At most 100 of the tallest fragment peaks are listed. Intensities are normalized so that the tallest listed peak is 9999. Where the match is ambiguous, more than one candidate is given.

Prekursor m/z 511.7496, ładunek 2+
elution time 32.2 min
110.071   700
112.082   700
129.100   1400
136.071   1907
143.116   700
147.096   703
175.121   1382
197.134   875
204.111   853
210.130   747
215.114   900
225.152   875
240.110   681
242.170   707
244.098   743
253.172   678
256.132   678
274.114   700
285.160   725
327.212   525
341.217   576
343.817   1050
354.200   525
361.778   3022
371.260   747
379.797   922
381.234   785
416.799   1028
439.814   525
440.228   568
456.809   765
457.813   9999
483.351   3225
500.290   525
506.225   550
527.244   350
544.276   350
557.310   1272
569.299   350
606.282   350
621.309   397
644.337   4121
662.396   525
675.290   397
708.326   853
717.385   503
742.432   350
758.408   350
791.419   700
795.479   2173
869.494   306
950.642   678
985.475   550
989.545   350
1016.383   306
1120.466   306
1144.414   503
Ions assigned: 175.121 -> y1, 621.309 -> y5, 708.326 -> y6, 644.337 -> y6-CH4SO
Assignment: GSGLSGELM[Oxidation]R
Assignment confidence: 0.90
Other possibilities: n/a
Mods: oxidation on M9; Formula: C40H71N13O16S; Monoisotopic mass: 1021.4862 Da; Intensity explained: 12%; Cleavages seen: 3 of 9; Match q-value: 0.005; Protein: Predicted acyltransferases (Cgl2755, Q8NM27); Observed mass: 1021.485 Da; Stretches of unproven order: G1-L4, G6-M9

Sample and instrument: Derived from Corynebacterium glutamicum ATCC 13032. Recorded for this sample: strain: ATCC 13032; genotype: wild type; material: cells; medium: glucose minimal medium; time: late exponential phase; treatment: regular iron; dose: 36 µM iron. Protein digestion was performed with trypsin. The experiment used TripleTOF 6600 as its mass spectrometer.